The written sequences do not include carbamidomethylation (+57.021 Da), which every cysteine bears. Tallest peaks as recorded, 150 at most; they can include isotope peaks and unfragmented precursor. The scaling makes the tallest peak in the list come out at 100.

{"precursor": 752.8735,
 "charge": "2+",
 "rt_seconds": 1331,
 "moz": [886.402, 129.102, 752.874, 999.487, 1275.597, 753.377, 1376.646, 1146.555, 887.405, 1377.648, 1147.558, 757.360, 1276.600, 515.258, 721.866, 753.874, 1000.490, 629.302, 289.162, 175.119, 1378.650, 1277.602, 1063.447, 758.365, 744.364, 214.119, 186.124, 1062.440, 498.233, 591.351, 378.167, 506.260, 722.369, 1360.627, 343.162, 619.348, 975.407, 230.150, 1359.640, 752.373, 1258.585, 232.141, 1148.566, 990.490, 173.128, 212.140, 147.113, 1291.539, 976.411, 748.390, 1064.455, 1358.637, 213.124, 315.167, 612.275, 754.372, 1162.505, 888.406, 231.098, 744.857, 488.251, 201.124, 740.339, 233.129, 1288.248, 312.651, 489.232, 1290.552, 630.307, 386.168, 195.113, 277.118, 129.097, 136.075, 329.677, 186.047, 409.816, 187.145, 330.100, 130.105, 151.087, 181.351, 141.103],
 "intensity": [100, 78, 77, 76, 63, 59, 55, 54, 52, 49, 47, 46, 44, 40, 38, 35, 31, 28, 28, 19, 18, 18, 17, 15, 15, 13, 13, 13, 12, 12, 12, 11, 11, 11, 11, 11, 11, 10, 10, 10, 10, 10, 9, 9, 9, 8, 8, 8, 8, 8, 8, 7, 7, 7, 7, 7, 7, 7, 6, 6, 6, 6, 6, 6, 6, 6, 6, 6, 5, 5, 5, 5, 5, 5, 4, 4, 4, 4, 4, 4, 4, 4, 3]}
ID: KTEFIEQNPENR 99%
Elemental formula: C64H101N19O23
Precursor error: +0.4 ppm
Matched intensity: 75%
Bonds covered: 10 of 11
From protein: Proprotein convertase, P (Fjoh_0798, A5FLU4)
Position in protein: 137-148
Protein's organism: Flavobacterium johnsoniae
Order not fixed by the main ion series: P9-E10
Matched peaks: 175.119 y1, 212.140 b2-H2O, 213.124 b2-NH3, 230.150 b2, 231.098 int. TE, 277.118 int. EF, 289.162 y2, 378.167 int. TEF, 488.251 b4-H2O, 489.232 b4-NH3, 498.233 y4-NH3, 506.260 b4, 515.258 y4, 591.351 a5, 612.275 y5-NH3, 619.348 b5, 629.302 y5, 630.307 y5 isotope, 740.339 y6-NH3, 744.364 p-NH3^2+, 748.390 b6, 752.874 p^2+, 753.377 p^2+ isotope, 753.874 p^2+ 2nd isotope, 754.372 p^2+ 3rd isotope, 757.360 y6, 758.365 y6 isotope, 886.402 y7, 887.405 y7 isotope, 888.406 y7 2nd isotope, 990.490 b8, 999.487 y8, 1000.490 y8 isotope, 1146.555 y9, 1147.558 y9 isotope, 1148.566 y9 2nd isotope, 1275.597 y10, 1276.600 y10 isotope, 1277.602 y10 2nd isotope, 1358.637 y11-H2O, 1359.640 y11-H2O isotope, 1376.646 y11, 1377.648 y11 isotope, 1378.650 y11 2nd isotope

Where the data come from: Species: Flavobacterium johnsoniae UW101. The sample: strain: UW101; extract: SDS-PAGE gel bands, trypsin digest. Peptides were generated by digestion with trypsin. Source instrument: Orbitrap Fusion Lumos.